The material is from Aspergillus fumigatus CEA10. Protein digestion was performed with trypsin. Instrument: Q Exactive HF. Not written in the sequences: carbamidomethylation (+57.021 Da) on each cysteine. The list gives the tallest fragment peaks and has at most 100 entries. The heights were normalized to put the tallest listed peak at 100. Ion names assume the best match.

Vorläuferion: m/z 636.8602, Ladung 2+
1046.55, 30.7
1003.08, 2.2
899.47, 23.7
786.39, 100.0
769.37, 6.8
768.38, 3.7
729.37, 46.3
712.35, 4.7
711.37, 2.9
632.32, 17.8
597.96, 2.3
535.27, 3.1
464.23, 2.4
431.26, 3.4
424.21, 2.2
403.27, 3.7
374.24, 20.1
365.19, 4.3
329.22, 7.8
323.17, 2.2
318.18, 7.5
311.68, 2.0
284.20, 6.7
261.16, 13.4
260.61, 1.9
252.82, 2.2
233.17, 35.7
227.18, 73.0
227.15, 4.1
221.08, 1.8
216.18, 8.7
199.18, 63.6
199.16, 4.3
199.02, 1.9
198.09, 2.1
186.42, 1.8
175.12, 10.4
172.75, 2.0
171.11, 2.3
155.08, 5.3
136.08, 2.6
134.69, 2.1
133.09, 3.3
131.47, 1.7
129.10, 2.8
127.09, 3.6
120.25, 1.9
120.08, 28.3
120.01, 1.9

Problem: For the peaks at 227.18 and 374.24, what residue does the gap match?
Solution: A gap of 147.06 fits phenylalanine (F), residue mass 147.07.

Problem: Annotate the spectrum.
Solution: [(175.12, "y1"), (464.23, "y4"), (535.27, "y5"), (632.32, "y6"), (729.37, "y7"), (365.19, "y7(2+)"), (786.39, "y8"), (899.47, "y9"), (1046.55, "y10"), (227.18, "b2"), (374.24, "b3"), (712.35, "y7-17"), (768.38, "y8-18"), (769.37, "y8-17"), (199.18, "a2"), (127.09, "internal GP-28"), (155.08, "internal GP"), (171.11, "internal IG"), (233.17, "internal IF-28"), (261.16, "internal IF"), (318.18, "internal FIG"), (431.26, "internal IFIG"), (120.08, "immonium F")]

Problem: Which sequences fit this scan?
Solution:
1. IIFIGPPASAMR 99%

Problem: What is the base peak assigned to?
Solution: Peak m/z 786.39 -> y8: the last 8 residues (GPPASAMR), charge 1+.